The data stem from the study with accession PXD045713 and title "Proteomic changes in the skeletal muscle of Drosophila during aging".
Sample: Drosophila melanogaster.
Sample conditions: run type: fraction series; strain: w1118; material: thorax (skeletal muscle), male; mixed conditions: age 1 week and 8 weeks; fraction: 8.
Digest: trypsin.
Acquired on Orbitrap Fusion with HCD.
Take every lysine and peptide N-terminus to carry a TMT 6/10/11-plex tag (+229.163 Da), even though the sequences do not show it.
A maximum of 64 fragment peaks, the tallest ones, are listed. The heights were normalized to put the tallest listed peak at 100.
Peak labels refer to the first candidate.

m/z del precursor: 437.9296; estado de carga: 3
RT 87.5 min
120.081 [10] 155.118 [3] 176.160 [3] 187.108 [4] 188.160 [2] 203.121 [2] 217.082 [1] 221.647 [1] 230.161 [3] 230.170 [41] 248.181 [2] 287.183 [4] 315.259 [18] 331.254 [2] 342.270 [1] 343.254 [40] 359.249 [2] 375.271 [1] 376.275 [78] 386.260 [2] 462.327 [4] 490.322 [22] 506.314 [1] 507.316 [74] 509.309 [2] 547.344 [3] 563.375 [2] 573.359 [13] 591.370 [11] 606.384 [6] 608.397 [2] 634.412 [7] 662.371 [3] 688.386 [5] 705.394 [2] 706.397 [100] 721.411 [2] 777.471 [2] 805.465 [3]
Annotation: y1 (376.275), y2 (507.316), y3 (606.384), y4 (721.411), b1 (343.254), b2 (490.322), b3 (591.370), b4 (706.397), b5 (805.465), y1-NH3 (359.249), b3-H2O (573.359), b4-H2O (688.386), a1 (315.259), a2 (462.327), a3 (563.375), a5 (777.471), int TD (217.082), immonium F (120.081), whole tag (230.170)
Putative IDs: {"IFTDVMK": "99%"}
Mods: only the fixed ones
Formula: C55[13C]8H104N10[15N]2O15S
Calculated monoisotopic mass: 1310.7674 Da
Backbone bonds with an ion: 6 of 6
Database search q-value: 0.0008
Protein: Tetratricopeptide repeat protein 19 homolog, mitochondrial (Ttc19, Q8SYD0)
Location: 159-165
Residues whose order the peaks leave open: none